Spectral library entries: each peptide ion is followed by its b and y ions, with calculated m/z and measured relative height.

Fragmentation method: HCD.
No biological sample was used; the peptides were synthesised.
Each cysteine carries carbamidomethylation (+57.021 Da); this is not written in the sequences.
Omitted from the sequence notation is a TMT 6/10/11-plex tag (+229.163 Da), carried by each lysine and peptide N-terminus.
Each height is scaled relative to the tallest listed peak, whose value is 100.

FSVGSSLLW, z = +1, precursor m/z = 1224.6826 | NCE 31
377.239|46 b1,
464.271|74 b2,
563.339|53 b3,
620.361|42 b4,
707.393|49 b5,
794.425|100 b6,
907.509|86 b7,
1020.593|52 b8

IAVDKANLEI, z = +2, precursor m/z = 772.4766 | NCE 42
132.102|4 y1,
261.145|1 y2,
343.254|97 b1,
414.291|89 b2,
493.326|21 b5++,
513.360|35 b3,
528.845|14 b6++,
585.866|69 b7++,
628.387|100 b4,
642.408|13 b8++,
706.929|7 b9++,
916.567|16 y6,
1031.593|7 y7,
1130.662|4 y8,
1170.725|2 b7,
1201.699|10 y9

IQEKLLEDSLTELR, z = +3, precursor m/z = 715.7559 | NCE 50
175.119|100 y1,
288.203|87 y2,
316.192|1 y5++,
343.254|43 b1,
417.246|5 y3,
471.313|32 b2,
479.310|28 b4++,
518.293|6 y4,
535.852|20 b5++,
592.394|8 b6++,
600.355|28 b3,
631.377|5 y5,
656.916|7 b7++,
714.429|32 b8++,
718.409|50 y6,
757.945|5 b9++,
833.436|10 y7,
962.479|5 y8,
1075.563|5 y9,
1188.647|3 y10

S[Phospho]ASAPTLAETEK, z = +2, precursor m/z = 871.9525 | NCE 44
376.276|100 y1,
397.169|34 b1,
505.318|35 y2,
555.238|5 b3,
606.366|46 y3,
626.275|4 b4,
735.409|25 y4,
806.446|25 y5,
919.530|7 y6,
1020.577|4 y7,
1117.630|16 y8,
1275.699|3 y10

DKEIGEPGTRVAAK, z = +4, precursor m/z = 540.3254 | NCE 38
345.197|16 b1,
351.731|3 b2++,
376.276|21 y1,
387.263|1 y5++,
416.252|29 b3++,
447.313|18 y2,
466.298|1 y7++,
472.794|12 b4++,
501.305|16 b5++,
514.628|12 b10+++,
514.824|100 y8++,
518.350|26 y3,
565.827|74 b6++,
571.330|1 b12+++,
595.009|1 b13+++,
605.368|12 y13+++,
607.856|11 y10++,
614.353|3 b7++,
617.418|15 y4,
642.864|10 b8++,
664.398|8 y11++,
693.387|4 b9++,
728.920|4 y12++,
1130.646|1 b6

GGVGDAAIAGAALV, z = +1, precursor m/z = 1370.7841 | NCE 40
287.192|8 b1,
344.213|16 b2,
443.282|12 b3,
500.303|8 b4,
615.330|100 b5,
686.367|45 b6,
757.404|37 b7,
870.488|10 b8,
941.525|6 b9,
998.547|6 b10,
1069.584|2 b11

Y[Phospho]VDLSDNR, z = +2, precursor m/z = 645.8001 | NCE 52
175.119|53 y1,
289.162|100 y2,
404.189|3 y3,
473.200|40 b1,
491.221|3 y4,
572.268|9 b2,
604.305|13 y5,
687.295|48 b3,
800.379|2 b4,
818.400|1 y7

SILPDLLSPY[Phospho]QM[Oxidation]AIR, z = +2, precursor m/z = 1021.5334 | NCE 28
175.119|18 y1,
317.202|10 b1,
359.240|3 y3,
430.286|35 b2,
543.370|100 b3,
640.423|2 b4,
755.450|39 b5,
868.534|12 b6,
974.417|17 y7,
1061.449|21 y8,
1068.650|18 b8,
1174.533|8 y9,
1287.617|20 y10,
1499.696|41 y12,
1612.781|5 y13,
1867.948|3 b14

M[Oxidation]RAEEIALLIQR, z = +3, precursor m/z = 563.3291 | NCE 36
175.119|68 y1,
303.178|12 y2,
367.197|7 b4++,
416.262|35 y3,
431.718|11 b5++,
488.260|8 b6++,
523.779|16 b7++,
529.346|59 y4,
580.321|33 b8++,
636.863|24 b9++,
642.430|61 y5,
656.391|57 y11++,
713.467|100 y6,
826.551|48 y7,
955.594|33 y8,
1084.636|12 y9,
1155.673|14 y10

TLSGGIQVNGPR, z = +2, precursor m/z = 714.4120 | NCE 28
175.119|14 y1,
272.172|17 y2,
329.193|23 y3,
331.218|100 b1,
443.236|16 y4,
444.302|74 b2,
531.334|52 b3,
542.305|14 y5,
588.355|13 b4,
645.377|29 b5,
670.363|17 y6,
758.461|39 b6,
783.447|12 y7,
840.469|10 y8,
886.520|52 b7,
897.490|45 y9,
984.522|89 y10,
985.588|53 b8,
1097.606|85 y11,
1156.652|22 b10

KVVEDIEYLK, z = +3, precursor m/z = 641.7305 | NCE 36
294.218|6 b1++,
343.752|10 b2++,
376.276|20 y1,
393.286|11 b3++,
457.807|11 b4++,
489.360|16 y2,
515.321|100 b5++,
571.863|17 b6++,
587.428|2 b1,
636.384|48 b7++,
652.423|21 y3,
686.497|2 b2,
717.916|15 b8++,
774.458|4 b9++,
781.466|16 y4,
785.565|1 b3,
894.550|12 y5,
914.608|2 b4,
1009.577|4 y6,
1029.635|6 b5,
1138.619|5 y7,
1142.719|1 b6,
1237.688|3 y8,
1271.761|5 b7,
1336.756|2 y9,
1434.824|2 b8,
1547.909|1 b9

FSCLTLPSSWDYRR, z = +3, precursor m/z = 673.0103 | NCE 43
175.119|62 y1,
247.645|34 y3++,
305.159|2 y4++,
331.220|5 y2,
377.239|24 b1,
398.198|2 y5++,
441.714|3 y6++,
464.271|36 b2,
485.230|3 y7++,
494.283|15 y3,
533.757|18 y8++,
590.299|2 y9++,
609.310|2 y4,
624.301|100 b3,
737.385|40 b4,
777.380|2 y12++,
820.896|2 y13++,
838.433|30 b5,
882.422|2 y6,
951.517|4 b6,
969.454|1 y7,
1066.506|5 y8